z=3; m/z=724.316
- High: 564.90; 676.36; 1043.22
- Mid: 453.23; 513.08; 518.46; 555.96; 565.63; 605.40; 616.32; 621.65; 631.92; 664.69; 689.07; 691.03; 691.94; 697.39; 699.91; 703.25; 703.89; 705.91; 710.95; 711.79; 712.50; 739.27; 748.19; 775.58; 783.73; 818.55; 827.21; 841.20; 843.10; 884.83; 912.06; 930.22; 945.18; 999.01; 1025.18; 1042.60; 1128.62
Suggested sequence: AC(+57.02)SDS(+79.97)LESIPAGQVASDDLR
Confidence in the match: 45%
Alternatives: AC(+57.02)S(+79.97)DSLESIPAGQVASDDLR, probability 40%
Same sequence; the site is what is uncertain.
Source protein: Nischarin (Nisch, Q80TM9)
Residues: 541-560
Taxon: Mus musculus
Peaks accounted for, assuming the first: 564.90 (y11²⁺) | 1043.22 (b9) | 676.36 (y6) | 748.19 (b14²⁺) | 1128.62 (y11) | 621.65 (y12²⁺) | 605.40 (y5) | 664.69 (y13²⁺) | 843.10 (b7) | 999.01 (b19²⁺) | 783.73 (b15²⁺) | 930.22 (b8) | 827.21 (b16²⁺) | 555.96 (y11-H2O²⁺) | 518.46 (y4) | 818.55 (b16-H2O²⁺) | 739.27 (b14-H2O²⁺) | 884.83 (b17²⁺) | 616.32 (b6-H3PO4)

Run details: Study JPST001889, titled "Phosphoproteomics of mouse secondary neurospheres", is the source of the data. The sample derives from Mus musculus. Proteins extracted from secondary neurospheres, digested, phosphopeptides enriched by HAMMOC (hydroxy acid-modified metal oxide chromatography), label-free nanoLC-MS/MS on LTQ Orbitrap, Mascot search, phosphopeptide peak areas clustered. Conditions of this sample: material: secondary neurospheres (neural stem cells). Digestion protease: trypsin. The measurements were made on LTQ Orbitrap. Fragment m/z values are accurate only to about 0.5.